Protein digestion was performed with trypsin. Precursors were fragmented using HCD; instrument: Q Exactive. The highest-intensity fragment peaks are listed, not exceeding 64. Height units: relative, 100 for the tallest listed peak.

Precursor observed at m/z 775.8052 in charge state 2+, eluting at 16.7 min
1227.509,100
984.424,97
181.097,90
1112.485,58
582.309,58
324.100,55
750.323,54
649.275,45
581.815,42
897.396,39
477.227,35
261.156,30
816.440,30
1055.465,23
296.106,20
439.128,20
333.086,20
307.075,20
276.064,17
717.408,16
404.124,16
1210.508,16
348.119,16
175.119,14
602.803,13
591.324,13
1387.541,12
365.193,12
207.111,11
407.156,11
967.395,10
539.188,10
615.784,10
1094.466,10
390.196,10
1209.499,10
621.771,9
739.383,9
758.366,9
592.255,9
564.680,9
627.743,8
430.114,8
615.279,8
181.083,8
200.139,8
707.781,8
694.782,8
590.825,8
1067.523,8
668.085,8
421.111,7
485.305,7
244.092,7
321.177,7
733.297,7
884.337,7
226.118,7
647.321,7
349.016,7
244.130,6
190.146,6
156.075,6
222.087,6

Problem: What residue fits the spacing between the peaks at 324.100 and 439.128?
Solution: The residue mass of aspartate (D) is 115.027, which matches the gap of 115.028.

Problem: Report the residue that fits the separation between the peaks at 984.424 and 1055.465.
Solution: For a gap of 71.041, the match is alanine (A), with residue mass 71.037.

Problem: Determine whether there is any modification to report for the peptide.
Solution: Yes. Mods: carbamidomethylation on C2.

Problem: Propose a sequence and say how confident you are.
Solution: YC[Carbamidomethyl]DGASFTGDSENK 0.99

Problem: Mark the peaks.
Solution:
* 244.092 = int EN
* 244.130 = y2-NH3
* 261.156 = y2
* 276.064 = int C[Carbamidomethyl]D
* 296.106 = a2
* 324.100 = b2
* 333.086 = int C[Carbamidomethyl]DG
* 390.196 = y3
* 404.124 = int C[Carbamidomethyl]DGA
* 421.111 = b3-H2O
* 439.128 = b3
* 477.227 = y4
* 592.255 = y5
* 649.275 = y6
* 733.297 = y7-NH3
* 750.323 = y7
* 897.396 = y8
* 967.395 = y9-NH3
* 984.424 = y9
* 1055.465 = y10
* 1094.466 = y11-H2O
* 1112.485 = y11
* 1209.499 = y12-H2O
* 1227.509 = y12
* 1387.541 = y13